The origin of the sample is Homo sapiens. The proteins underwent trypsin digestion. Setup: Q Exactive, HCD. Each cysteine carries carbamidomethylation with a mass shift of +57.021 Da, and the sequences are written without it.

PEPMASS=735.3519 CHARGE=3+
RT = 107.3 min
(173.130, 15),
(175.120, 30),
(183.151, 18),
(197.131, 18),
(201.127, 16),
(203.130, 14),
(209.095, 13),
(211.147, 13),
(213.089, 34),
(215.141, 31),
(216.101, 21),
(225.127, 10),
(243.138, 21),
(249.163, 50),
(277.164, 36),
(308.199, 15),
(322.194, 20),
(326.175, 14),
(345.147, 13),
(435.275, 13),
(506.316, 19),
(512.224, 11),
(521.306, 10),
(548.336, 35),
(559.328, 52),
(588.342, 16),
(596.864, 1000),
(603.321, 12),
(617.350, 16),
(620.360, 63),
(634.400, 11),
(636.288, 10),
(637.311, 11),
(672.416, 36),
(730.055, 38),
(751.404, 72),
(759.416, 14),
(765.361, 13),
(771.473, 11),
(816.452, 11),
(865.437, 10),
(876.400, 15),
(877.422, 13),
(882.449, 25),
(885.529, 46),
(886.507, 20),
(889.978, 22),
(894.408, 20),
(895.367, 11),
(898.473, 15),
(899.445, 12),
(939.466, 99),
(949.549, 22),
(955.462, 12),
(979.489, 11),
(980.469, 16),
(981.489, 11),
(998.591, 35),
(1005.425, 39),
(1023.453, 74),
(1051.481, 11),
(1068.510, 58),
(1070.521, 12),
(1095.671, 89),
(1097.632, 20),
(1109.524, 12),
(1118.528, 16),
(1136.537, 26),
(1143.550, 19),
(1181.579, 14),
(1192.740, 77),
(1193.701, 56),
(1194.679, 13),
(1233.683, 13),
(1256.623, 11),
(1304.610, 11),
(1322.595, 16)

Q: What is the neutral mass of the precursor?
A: 2203.034 Da = 3 × (m/z − 1.00728).

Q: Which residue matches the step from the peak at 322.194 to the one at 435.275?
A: They sit 113.081 apart, and that matches leucine or isoleucine (L/I) (residue mass 113.084).

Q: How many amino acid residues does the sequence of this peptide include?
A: 18 residues in total.

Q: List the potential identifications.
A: ELQEHQEEIEGMMNALFR (prob. 99%)

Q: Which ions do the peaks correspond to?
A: 175.120 y1, 215.141 a2, 225.127 b2-18, 243.138 b2, 322.194 y2, 435.275 y3, 506.316 y4, 512.224 b8^2, 620.360 y5, 637.311 b5, 751.404 y6, 765.361 b6, 876.400 b7-18, 882.449 y7, 894.408 b7, 939.466 y8, 1023.453 b8, 1051.481 y9-17, 1068.510 y9, 1118.528 b9-18, 1136.537 b9, 1322.595 b11

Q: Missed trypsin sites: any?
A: The peptide contains none.

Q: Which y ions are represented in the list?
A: y1, y2, y3, y4, y5, y6, y7, y8 and y9.

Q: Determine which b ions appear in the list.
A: b2, b5, b6, b7, b8, b9 and b11.

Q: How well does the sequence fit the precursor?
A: The calculated value is m/z 735.3419, and the resulting error is +13.6 ppm.